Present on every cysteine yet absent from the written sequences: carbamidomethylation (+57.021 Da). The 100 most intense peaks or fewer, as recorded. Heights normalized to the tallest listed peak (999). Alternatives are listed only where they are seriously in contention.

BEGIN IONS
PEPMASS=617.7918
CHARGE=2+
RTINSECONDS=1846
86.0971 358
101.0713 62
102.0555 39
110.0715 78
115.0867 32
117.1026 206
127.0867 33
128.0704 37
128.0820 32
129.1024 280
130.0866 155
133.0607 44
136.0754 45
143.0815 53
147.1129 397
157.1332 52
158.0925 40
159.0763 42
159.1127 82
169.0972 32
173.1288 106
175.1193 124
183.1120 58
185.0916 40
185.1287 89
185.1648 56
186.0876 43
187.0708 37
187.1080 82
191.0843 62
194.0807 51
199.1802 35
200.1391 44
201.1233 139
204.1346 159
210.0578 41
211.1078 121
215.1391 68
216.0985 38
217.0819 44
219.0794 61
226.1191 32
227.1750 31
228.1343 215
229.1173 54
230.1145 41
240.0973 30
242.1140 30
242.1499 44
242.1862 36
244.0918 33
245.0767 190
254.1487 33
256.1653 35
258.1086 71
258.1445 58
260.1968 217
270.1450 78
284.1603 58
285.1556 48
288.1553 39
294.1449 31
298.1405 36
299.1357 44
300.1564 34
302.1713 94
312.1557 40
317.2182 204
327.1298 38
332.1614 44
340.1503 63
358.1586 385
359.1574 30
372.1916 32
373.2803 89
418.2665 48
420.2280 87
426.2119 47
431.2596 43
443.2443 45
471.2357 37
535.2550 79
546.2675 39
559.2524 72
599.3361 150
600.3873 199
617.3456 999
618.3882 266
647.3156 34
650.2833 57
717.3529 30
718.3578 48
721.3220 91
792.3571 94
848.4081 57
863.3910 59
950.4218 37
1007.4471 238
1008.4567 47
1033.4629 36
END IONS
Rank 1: VQGSAAADDCLK
How sure: 0.99
Alternative assignments: none
Mods: only the fixed ones | Calculated monoisotopic mass: 1233.5660 Da | Share of listed intensity explained: 33% | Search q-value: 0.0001 | From protein: Spectrin beta chain (sma-1, G5EFW3) | Location: 3004-3015 | Neutral mass: 1233.569 Da | Order not fixed by the main ion series: V1-Q2
Assignments: 147.1129 (y1); 86.0971 (imm L/I); 129.1024 (y1-H2O); 1007.4471 (y10); 260.1968 (y2); 228.1343 (b2); 130.0866 (y1-NH3); 211.1078 (b2-NH3); 792.3571 (y7); 721.3220 (y6); 420.2280 (y3); 535.2550 (y4); 559.2524 (y11-H2O(2+)); 258.1086 (int. AAD); 101.0713 (imm Q); 863.3910 (y8); 650.2833 (y5); 285.1556 (b3); 1008.4567 (y10 iso1); 200.1391 (a2); 230.1145 (int. SAA); 216.0985 (int. GSA); 950.4218 (y9); 242.1862 (y2-H2O); 372.1916 (b4)

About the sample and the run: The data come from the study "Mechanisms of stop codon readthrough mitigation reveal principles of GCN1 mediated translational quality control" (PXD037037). The study covers Caenorhabditis elegans and Homo sapiens. Enzyme: trypsin. Run on Q Exactive HF, fragmented with HCD.